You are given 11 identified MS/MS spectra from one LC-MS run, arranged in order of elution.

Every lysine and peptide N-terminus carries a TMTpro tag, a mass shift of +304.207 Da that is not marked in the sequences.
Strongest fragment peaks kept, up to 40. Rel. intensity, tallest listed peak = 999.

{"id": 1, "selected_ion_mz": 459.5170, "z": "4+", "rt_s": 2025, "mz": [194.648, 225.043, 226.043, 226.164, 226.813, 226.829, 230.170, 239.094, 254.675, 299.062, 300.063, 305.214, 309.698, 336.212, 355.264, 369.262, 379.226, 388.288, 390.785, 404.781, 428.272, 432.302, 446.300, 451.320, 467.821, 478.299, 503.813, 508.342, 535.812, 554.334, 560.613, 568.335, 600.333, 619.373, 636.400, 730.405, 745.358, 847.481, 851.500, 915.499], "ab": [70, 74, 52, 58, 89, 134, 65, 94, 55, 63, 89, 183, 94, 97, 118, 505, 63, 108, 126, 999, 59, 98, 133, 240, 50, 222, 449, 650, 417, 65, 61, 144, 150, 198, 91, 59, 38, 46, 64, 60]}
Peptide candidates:
1. KAM[+15.9949]DEQGK [very strong]
PTMs: oxidation on M3; Calculated mass: 1834.0440 Da; Mass error: -2.8 ppm; Bonds covered: 7 of 7
What each peak is: y1 at 451.320 | y1^2 at 226.164 | y2 at 508.342 | y2^2 at 254.675 | y3 at 636.400 | b1^2 at 369.262 | b2^2 at 404.781 | b3^2 at 478.299 | b4^2 at 535.812 | b5^2 at 600.333 | y3-17 at 619.373 | intact tag at 305.214

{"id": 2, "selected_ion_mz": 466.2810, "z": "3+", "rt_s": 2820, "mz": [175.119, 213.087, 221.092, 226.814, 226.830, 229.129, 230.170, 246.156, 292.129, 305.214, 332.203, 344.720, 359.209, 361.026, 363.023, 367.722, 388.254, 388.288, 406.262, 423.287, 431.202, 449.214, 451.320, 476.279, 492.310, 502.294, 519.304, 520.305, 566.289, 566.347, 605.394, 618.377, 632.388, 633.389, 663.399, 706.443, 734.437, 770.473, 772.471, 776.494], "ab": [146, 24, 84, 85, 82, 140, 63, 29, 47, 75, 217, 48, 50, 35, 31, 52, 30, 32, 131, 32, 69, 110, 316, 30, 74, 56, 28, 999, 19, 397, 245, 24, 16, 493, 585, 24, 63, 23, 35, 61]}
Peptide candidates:
1. TNLTPDK [very strong]
PTMs: only the fixed ones; Calculated mass: 1395.8219 Da; Mass error: -0.5 ppm; Bonds covered: 6 of 6
What each peak is: y1 at 451.320 | y2 at 566.347 | y3 at 663.399 | y3^2 at 332.203 | b1 at 406.262 | b2 at 520.305 | b3 at 633.389 | b4 at 734.437 | b2-18 at 502.294 | a2 at 492.310 | a3 at 605.394 | a4 at 706.443 | internal-PD at 213.087 | intact tag at 305.214

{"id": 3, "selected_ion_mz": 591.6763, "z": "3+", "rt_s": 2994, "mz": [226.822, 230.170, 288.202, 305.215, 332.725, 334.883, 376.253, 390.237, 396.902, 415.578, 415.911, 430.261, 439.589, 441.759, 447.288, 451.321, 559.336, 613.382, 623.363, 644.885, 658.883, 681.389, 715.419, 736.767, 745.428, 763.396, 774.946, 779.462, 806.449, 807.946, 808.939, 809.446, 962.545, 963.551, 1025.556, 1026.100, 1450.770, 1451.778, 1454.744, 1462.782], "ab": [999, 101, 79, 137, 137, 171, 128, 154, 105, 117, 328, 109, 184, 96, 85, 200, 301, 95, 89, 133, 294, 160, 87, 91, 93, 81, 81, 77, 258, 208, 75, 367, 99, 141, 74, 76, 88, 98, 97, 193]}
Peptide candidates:
1. AAYAVVDDGKR [strong]
PTMs: only the fixed ones; Calculated mass: 1772.0078 Da; Mass error: -0.4 ppm; Bonds covered: 5 of 10
What each peak is: y3^2 at 332.725 | y4 at 779.462 | y4^2 at 390.237 | b1 at 376.253 | b2 at 447.288 | b4 at 681.389 | intact tag at 305.215

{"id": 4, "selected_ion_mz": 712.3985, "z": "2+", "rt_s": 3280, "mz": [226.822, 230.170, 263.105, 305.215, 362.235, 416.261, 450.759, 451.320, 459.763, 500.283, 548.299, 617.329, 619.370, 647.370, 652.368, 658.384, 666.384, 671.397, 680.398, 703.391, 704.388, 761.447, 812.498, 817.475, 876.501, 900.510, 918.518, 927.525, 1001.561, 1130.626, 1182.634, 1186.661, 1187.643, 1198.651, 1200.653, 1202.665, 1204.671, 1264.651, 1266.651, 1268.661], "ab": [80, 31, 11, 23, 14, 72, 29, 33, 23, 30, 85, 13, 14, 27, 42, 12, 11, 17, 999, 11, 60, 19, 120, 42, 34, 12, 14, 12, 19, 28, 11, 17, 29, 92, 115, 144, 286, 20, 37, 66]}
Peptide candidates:
1. GADVGITM[+15.9949]IAR [strong]
PTMs: oxidation on M8; Calculated mass: 1422.7825 Da; Mass error: -0.1 ppm; Bonds covered: 6 of 10
What each peak is: y8 at 876.501 | b1 at 362.235 | b3 at 548.299 | b4 at 647.370 | b5 at 704.388 | b6 at 817.475 | b7 at 918.518 | y8-64 at 812.498 | y9-64 at 927.525 | b7-18 at 900.510 | b8-64 at 1001.561 | a4 at 619.370 | precursor-64^2 at 680.398 | precursor-18^2 at 703.391 | intact tag at 305.215

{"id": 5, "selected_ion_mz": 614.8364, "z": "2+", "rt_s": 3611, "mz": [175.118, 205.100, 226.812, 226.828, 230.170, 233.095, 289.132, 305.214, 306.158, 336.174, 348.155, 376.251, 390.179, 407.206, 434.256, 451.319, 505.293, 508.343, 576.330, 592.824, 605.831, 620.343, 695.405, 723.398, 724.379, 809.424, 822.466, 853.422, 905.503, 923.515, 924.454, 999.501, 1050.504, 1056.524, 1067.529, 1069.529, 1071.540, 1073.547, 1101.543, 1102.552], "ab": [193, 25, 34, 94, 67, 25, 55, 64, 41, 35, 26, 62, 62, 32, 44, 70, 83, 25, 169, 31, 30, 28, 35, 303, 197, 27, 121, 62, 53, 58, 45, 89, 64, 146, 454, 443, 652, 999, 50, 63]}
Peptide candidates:
1. AEAFVTMR [very strong]
PTMs: only the fixed ones; Calculated mass: 1227.6606 Da; Mass error: -1.9 ppm; Bonds covered: 7 of 7
What each peak is: y1 at 175.118 | y2 at 306.158 | y3 at 407.206 | y6 at 724.379 | y7 at 853.422 | b1 at 376.251 | b2 at 505.293 | b3 at 576.330 | b4 at 723.398 | b5 at 822.466 | b6 at 923.515 | y2-17 at 289.132 | y3-17 at 390.179 | b6-18 at 905.503 | a4 at 695.405 | precursor-18^2 at 605.831 | internal-EAF at 348.155 | intact tag at 305.214

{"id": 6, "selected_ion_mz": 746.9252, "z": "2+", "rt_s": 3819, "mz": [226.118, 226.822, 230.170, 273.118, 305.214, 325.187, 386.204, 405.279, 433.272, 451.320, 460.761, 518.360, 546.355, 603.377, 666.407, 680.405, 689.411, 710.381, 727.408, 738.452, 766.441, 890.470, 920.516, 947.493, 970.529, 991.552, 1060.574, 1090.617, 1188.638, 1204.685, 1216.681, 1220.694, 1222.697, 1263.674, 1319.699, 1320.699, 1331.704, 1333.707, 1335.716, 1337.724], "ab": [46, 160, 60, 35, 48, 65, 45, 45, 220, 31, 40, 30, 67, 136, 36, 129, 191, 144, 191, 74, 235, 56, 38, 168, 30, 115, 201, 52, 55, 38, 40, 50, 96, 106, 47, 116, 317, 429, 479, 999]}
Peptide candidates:
1. QLGYPGAVLRD [very strong]
PTMs: only the fixed ones; Calculated mass: 1491.8370 Da; Mass error: -0.8 ppm; Bonds covered: 8 of 10
What each peak is: y7 at 727.408 | y8 at 890.470 | y9 at 947.493 | y10 at 1060.574 | b1 at 433.272 | b2 at 546.355 | b3 at 603.377 | b4 at 766.441 | b6 at 920.516 | b7 at 991.552 | b8 at 1090.617 | b10^2 at 680.405 | y2-17 at 273.118 | y3-17 at 386.204 | y7-17 at 710.381 | a1 at 405.279 | a2 at 518.360 | internal-PGA at 226.118 | internal-PGAV at 325.187 | intact tag at 305.214

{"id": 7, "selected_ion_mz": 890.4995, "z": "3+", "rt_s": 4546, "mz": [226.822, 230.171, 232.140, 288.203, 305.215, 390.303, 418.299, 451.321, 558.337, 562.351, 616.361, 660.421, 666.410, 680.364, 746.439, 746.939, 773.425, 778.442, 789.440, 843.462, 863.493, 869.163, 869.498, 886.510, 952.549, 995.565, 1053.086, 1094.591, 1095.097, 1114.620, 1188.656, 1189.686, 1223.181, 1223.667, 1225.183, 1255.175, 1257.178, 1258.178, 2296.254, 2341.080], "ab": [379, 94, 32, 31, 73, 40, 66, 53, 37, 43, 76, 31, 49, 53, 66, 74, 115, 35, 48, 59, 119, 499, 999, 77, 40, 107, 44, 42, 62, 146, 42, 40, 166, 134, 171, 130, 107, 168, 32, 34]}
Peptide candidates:
1. LM[+15.9949]DSIAKGDEVLTNGGLVGR [strong]
PTMs: oxidation on M2; Calculated mass: 2668.4715 Da; Mass error: +1.9 ppm; Bonds covered: 8 of 19
What each peak is: y2 at 232.140 | y6 at 558.337 | y8 at 773.425 | y9 at 886.510 | y11 at 1114.620 | y17^2 at 995.565 | y18^2 at 1053.086 | b1 at 418.299 | b3 at 680.364 | b9^2 at 778.442 | b3-64 at 616.361 | a1 at 390.303 | precursor-64^3 at 869.163 | intact tag at 305.215 | precursor-64^3 isotope at 869.498

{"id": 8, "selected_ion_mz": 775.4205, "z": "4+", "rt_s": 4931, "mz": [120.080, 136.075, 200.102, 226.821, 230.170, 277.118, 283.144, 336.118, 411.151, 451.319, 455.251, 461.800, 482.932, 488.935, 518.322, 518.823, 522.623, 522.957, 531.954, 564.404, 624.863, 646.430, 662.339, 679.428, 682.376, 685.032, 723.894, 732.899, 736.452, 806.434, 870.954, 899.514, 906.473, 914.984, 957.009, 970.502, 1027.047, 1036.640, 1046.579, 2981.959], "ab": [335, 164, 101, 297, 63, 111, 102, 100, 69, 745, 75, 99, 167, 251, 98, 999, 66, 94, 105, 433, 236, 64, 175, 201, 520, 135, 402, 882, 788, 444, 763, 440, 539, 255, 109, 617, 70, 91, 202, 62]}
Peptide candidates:
1. NKANPDDTFEAQLFYGDLK [very strong]
PTMs: only the fixed ones; Calculated mass: 3097.6542 Da; Mass error: -0.4 ppm; Bonds covered: 15 of 18
What each peak is: y1 at 451.319 | y2 at 564.404 | y3 at 679.428 | y4 at 736.452 | y5 at 899.514 | y6 at 1046.579 | b3^2 at 461.800 | b4 at 1036.640 | b4^2 at 518.823 | b6^2 at 624.863 | b7^2 at 682.376 | b8^2 at 732.899 | b9^2 at 806.434 | b10^2 at 870.954 | b11^2 at 906.473 | b12^2 at 970.502 | b13^2 at 1027.047 | b8-18^2 at 723.894 | internal-AQ at 200.102 | internal-FE at 277.118 | internal-YGD at 336.118 | imm. F at 120.080 | imm. Y at 136.075

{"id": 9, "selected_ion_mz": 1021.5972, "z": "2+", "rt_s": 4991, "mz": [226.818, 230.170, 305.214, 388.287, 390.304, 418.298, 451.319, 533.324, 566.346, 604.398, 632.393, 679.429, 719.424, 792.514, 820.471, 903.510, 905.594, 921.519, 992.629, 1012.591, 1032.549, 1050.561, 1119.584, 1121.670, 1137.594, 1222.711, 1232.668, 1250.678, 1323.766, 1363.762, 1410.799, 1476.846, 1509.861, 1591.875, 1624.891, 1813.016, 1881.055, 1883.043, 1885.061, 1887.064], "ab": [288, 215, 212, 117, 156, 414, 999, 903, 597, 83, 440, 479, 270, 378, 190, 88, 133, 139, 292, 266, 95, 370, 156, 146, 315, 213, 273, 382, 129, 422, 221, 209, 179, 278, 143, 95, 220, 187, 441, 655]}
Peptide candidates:
1. LDVSTTESLLIDK [very strong]
PTMs: only the fixed ones; Calculated mass: 2041.1804 Da; Mass error: -0.3 ppm; Bonds covered: 12 of 12
What each peak is: y1 at 451.319 | y2 at 566.346 | y3 at 679.429 | y4 at 792.514 | y5 at 905.594 | y6 at 992.629 | y7 at 1121.670 | y8 at 1222.711 | y9 at 1323.766 | y10 at 1410.799 | y11 at 1509.861 | y12 at 1624.891 | b1 at 418.298 | b2 at 533.324 | b3 at 632.393 | b4 at 719.424 | b5 at 820.471 | b6 at 921.519 | b7 at 1050.561 | b8 at 1137.594 | b9 at 1250.678 | b10 at 1363.762 | b11 at 1476.846 | b12 at 1591.875 | b6-18 at 903.510 | b7-18 at 1032.549 | b8-18 at 1119.584 | b9-18 at 1232.668 | a1 at 390.304 | a3 at 604.398 | precursor-18^2 at 1012.591 | intact tag at 305.214

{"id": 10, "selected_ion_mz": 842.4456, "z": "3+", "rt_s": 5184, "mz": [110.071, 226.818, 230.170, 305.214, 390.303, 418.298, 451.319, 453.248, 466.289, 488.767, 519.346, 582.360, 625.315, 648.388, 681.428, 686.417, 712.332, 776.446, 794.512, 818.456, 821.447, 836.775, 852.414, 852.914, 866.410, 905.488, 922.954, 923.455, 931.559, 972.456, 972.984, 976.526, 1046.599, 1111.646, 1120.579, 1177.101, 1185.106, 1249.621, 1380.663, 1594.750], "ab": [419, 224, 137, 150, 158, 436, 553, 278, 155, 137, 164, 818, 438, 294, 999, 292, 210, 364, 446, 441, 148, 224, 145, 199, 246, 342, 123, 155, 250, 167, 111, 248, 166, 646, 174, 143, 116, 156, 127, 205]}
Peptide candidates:
1. ITEQEAQEM[+15.9949]VDHLVMK [very strong]
PTMs: oxidation on M9; Calculated mass: 2524.3162 Da; Mass error: -0.5 ppm; Bonds covered: 13 of 15
What each peak is: y1 at 451.319 | y2 at 582.360 | y3 at 681.428 | y4 at 794.512 | y5^2 at 466.289 | y6 at 1046.599 | b1 at 418.298 | b2 at 519.346 | b3 at 648.388 | b4 at 776.446 | b5 at 905.488 | b6 at 976.526 | b9 at 1380.663 | b11 at 1594.750 | b12^2 at 866.410 | b13^2 at 922.954 | a1 at 390.303 | precursor-17^3 at 836.775 | imm. H at 110.071 | intact tag at 305.214 | b13^2 isotope at 923.455

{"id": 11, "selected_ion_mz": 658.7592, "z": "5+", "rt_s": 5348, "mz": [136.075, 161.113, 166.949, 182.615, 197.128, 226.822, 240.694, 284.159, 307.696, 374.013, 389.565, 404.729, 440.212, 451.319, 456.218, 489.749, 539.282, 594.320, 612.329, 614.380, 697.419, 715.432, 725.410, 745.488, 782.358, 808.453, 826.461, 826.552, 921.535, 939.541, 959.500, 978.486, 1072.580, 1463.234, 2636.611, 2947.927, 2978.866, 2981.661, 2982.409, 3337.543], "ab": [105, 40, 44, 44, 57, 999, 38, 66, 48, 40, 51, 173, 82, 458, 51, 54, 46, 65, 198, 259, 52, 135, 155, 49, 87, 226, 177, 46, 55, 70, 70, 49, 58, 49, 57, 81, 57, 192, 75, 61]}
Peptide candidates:
1. GYSLTIPIAQEDGAPVSTILDETYK [strong]
PTMs: only the fixed ones; Calculated mass: 3288.7626 Da; Mass error: -0.9 ppm; Bonds covered: 9 of 24
What each peak is: y1 at 451.319 | y2 at 614.380 | y2^2 at 307.696 | y3 at 715.432 | y5 at 959.500 | y6 at 1072.580 | b3 at 612.329 | b4 at 725.410 | b5 at 826.461 | b6 at 939.541 | y3-18 at 697.419 | b3-18 at 594.320 | b5-18 at 808.453 | b6-18 at 921.535 | internal-PV at 197.128 | internal-PVS at 284.159 | internal-PIAQE at 539.282 | imm. Y at 136.075

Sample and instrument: Proteolytic enzyme: trypsin. The instrument used was Orbitrap Fusion Lumos.